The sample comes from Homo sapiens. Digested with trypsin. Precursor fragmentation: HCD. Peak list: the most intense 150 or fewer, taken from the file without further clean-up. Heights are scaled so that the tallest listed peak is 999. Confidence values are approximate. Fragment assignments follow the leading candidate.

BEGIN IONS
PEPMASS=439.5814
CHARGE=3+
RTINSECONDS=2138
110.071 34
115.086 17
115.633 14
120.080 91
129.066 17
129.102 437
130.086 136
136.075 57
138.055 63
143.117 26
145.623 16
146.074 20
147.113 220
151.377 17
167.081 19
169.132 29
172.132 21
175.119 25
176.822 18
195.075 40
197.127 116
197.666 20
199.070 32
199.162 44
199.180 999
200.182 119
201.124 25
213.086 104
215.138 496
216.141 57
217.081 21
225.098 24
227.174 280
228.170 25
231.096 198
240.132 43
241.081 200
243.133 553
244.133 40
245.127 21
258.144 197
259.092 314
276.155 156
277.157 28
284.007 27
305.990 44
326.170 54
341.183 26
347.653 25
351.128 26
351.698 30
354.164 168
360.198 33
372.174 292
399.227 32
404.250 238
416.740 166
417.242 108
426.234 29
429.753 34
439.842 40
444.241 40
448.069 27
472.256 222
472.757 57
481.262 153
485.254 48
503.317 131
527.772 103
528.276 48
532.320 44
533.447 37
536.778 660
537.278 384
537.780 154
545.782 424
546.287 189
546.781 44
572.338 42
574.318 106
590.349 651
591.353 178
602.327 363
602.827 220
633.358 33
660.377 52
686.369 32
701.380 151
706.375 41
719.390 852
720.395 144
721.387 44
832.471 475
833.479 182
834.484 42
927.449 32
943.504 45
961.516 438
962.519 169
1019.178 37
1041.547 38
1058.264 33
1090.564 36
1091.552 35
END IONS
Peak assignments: y1-H2O+ 129.10, y1-NH3+ 130.09, y1+ 147.11, int ES-H2O 199.07, a2+ 199.18, a2+ iso1 200.18, int LE-CO 215.14, int LE-CO iso1 216.14, int ES 217.08, b2+ 227.17, int VK 228.17, int EE-CO 231.10, int EE-H2O 241.08, int LE 243.13, y2-H2O+ 258.14, int EE 259.09, y2+ 276.16, y2+ iso1 277.16, int LEE-H2O 354.16, y6++ 360.20, int LEE 372.17, y3+ 404.25, y7++ 416.74, y7++ iso1 417.24, int ESVK 444.24, y8-H2O++ 472.26, y8-H2O++ iso1 472.76, y8++ 481.26, b4+ 485.25, y4+ 503.32, y9-H2O++ 536.78, y9-H2O++ iso1 537.28, y9-H2O++ iso2 537.78, y9++ 545.78, y9++ iso1 546.29, y5-H2O+ 572.34, y5+ 590.35, y5+ iso1 591.35, y10++ 602.33, y10++ iso1 602.83, y6-H2O+ 701.38, y6+ 719.39, y6+ iso1 720.40, y7+ 832.47, y7+ iso1 833.48, y7+ iso2 834.48, y8-H2O+ 943.50, y8+ 961.52, y8+ iso1 962.52, y9+ 1090.56
Best hit: ILEEIESVKEK (confidence 99%)
PTMs: none; Share of listed intensity explained: 85%